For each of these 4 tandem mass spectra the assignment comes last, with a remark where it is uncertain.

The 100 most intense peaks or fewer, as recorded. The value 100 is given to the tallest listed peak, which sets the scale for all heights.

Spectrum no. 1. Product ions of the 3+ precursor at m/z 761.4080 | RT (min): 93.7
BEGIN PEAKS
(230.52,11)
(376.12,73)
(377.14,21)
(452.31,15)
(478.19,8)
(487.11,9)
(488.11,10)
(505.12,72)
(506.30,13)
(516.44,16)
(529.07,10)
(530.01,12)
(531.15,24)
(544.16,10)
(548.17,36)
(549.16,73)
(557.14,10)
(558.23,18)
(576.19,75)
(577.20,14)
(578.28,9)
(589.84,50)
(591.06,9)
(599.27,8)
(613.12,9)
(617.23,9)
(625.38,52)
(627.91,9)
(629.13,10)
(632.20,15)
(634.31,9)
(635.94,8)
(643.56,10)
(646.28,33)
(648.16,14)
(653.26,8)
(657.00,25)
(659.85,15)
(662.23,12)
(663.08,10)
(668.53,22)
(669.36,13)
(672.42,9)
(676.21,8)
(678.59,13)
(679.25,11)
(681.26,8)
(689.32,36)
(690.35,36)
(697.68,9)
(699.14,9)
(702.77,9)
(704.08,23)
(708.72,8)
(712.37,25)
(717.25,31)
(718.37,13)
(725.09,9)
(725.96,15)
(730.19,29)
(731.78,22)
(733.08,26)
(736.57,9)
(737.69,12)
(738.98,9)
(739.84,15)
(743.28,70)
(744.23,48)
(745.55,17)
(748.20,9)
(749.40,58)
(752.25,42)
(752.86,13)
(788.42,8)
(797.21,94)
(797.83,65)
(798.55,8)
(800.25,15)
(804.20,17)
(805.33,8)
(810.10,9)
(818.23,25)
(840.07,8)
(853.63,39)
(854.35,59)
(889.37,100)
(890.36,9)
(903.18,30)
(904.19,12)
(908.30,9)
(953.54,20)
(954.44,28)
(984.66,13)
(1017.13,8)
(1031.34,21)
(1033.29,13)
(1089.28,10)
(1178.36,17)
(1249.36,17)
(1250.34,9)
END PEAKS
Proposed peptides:
1. (+229.16)-STGE(-18.01)AFVQFASQEIAEK(+229.16), toss-up, 40%
2. (+229.16)-ST(-18.01)GEAFVQFASQEIAEK(+229.16), long shot, 25%
3. (+229.16)-S(-18.01)TGEAFVQFASQEIAEK(+229.16), long shot, 20%
4. anything else, long shot, 15%
The site of the modification is ambiguous.
What each peak is for the first candidate: y1 +K(+229.16) (376.12); y2 +E (505.12); y3 +A (576.19); y4 +I (689.32); y5 +E (818.23); y7 +SQ (1033.29); y11++ (739.84); b6 (804.20); b8 +VQ (1031.34); b8++ (516.44); b9++ +F (589.84); b10++ +A (625.38); b13++ +SQE (797.21); b14++ +I (854.35); b15++ +A (889.37); b11-H2O++ (659.85); b13-H2O++ (788.42); y1 isotope (377.14); y2 isotope (506.30); y3 isotope (577.20); b6 isotope (805.33)

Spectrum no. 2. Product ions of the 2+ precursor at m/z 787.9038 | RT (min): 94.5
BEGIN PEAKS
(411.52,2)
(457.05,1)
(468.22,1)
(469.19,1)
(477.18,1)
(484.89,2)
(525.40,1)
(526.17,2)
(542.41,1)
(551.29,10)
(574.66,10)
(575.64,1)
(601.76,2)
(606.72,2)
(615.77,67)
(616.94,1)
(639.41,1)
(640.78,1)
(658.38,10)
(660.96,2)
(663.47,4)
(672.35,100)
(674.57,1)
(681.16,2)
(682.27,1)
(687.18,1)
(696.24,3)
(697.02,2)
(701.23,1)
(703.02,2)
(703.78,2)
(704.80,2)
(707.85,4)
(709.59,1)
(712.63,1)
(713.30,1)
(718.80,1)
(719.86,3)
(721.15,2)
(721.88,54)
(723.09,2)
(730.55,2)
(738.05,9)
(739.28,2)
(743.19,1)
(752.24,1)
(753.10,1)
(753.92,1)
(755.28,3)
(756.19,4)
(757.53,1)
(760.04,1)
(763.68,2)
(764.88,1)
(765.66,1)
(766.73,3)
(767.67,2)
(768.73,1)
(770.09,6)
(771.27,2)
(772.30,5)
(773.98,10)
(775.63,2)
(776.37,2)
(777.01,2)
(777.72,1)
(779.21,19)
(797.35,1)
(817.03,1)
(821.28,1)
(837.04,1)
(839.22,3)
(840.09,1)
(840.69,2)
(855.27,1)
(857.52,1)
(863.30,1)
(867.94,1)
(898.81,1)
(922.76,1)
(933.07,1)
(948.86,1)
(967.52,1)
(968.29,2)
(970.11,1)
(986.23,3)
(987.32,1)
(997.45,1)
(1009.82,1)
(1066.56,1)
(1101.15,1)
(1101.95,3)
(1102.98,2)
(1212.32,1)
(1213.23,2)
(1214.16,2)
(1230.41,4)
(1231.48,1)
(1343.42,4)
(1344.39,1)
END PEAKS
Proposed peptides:
1. (+229.16)-HSGNITFDEIVN, near certain, 98%
What each peak is: b5 (738.05); b6 +T (839.22); b7 +F (986.23); b8++ +D (551.29); b9 +E (1230.41); b9++ (615.77); b10 +I (1343.42); b10++ (672.35); b11++ +V (721.88); b9-NH3 (1213.23); b6 isotope (840.09); b7 isotope (987.32); b9-NH3 isotope (1214.16); b9 isotope (1231.48); b10 isotope (1344.39)

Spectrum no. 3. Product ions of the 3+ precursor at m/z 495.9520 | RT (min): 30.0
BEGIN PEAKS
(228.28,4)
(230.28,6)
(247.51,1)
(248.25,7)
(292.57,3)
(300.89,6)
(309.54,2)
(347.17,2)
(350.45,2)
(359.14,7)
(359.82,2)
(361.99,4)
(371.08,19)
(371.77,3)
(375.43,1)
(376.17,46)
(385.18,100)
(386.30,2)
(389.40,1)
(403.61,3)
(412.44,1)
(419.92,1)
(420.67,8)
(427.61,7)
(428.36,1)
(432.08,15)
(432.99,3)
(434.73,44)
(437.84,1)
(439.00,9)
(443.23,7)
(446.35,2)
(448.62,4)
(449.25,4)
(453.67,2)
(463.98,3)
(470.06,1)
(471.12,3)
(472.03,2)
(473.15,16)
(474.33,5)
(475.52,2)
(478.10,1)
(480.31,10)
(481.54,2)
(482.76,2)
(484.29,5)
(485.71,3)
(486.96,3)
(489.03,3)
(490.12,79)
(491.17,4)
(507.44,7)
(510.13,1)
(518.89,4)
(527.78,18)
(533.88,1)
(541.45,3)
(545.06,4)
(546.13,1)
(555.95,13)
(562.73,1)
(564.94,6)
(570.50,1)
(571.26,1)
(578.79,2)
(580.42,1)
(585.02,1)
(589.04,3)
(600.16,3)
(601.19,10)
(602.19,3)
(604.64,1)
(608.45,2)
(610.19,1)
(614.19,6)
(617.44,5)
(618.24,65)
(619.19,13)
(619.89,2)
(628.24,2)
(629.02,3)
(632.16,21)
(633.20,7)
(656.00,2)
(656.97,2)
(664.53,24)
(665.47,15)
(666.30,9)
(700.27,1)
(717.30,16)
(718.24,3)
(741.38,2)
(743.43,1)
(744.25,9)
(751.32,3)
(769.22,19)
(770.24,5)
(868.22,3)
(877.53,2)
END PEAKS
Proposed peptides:
1. (+229.16)-SDLSHVQNK(+229.16), near certain, 99%
What each peak is: y1 +K(+229.16) (376.17); y3 +QN (618.24); y4 +V (717.30); y5++ +H (427.61); y6++ +S (471.12); y7++ +L (527.78); b2 +(+229.16)-SD (432.08); b4 +LS (632.16); b5 +H (769.22); b5++ (385.18); b6++ +V (434.73); b8++ +QN (555.95); y2-NH3 (473.15); y3-NH3 (601.19); b4-H2O (614.19); b2 isotope (432.99); y2-NH3 isotope (474.33); y3-NH3 isotope (602.19); y3 isotope (619.19); b4 isotope (633.20); y4 isotope (718.24); b5 isotope (770.24)

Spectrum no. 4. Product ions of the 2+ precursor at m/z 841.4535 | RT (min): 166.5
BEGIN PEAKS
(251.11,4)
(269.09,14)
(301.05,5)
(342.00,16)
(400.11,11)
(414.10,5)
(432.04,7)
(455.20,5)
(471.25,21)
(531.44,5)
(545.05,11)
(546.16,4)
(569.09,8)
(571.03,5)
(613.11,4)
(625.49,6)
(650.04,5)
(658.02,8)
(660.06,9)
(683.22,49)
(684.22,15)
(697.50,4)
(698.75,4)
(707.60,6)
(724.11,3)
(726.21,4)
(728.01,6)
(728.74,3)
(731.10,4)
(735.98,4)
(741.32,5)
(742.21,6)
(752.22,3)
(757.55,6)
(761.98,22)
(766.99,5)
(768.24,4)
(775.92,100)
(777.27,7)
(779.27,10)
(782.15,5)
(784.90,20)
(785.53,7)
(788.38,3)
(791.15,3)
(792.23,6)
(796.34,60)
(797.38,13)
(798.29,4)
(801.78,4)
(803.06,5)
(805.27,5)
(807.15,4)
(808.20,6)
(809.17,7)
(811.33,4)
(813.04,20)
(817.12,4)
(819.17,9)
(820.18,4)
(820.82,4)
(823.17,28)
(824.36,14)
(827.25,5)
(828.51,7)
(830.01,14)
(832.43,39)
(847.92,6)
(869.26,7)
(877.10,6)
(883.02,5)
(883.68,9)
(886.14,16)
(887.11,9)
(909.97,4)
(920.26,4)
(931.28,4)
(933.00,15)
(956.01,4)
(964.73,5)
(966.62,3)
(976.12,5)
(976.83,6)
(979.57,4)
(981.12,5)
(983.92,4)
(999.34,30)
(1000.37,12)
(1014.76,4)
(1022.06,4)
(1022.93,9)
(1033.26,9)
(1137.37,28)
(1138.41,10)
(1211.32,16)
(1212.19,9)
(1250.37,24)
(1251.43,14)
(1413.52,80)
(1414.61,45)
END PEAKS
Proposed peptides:
1. (+229.16)-GLAPDLPEDLYHL, near certain, 99%
What each peak is: y2 +HL (269.09); y3 +Y (432.04); y4 +L (545.05); y5 +D (660.06); y7 +PE (886.14); y8 +L (999.34); y10 +PD (1211.32); b2 +(+229.16)-GL (400.11); b3 +A (471.25); b5 +PD (683.22); b6 +L (796.34); b9 +PED (1137.37); b10 +L (1250.37); b11 +Y (1413.52); b12++ +H (775.92); y3-H2O (414.10); parent-H2O++ (832.43); y4 isotope (546.16); b5 isotope (684.22); b6 isotope (797.38); y7 isotope (887.11); y8 isotope (1000.37); b9 isotope (1138.41); y10 isotope (1212.19); b10 isotope (1251.43); b11 isotope (1414.61)

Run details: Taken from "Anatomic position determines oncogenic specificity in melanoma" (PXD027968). Sample source (organism): Homo sapiens. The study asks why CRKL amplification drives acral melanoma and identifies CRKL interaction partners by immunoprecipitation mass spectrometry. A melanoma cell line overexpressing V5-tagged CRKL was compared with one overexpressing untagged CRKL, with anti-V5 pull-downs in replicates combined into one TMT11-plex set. Conditions of this sample: strain: WM3918; material: melanoma cells; genotype: CRKL overexpression; extract: anti-V5 immunoprecipitation; multiplexed groups: V5-tagged CRKL bait (6 replicates) and untagged CRKL control (5 replicates). Enzyme: trypsin. The instrument was Orbitrap Fusion Lumos, and the fragmentation method was CID. Fragment m/z values are accurate only to about 0.5.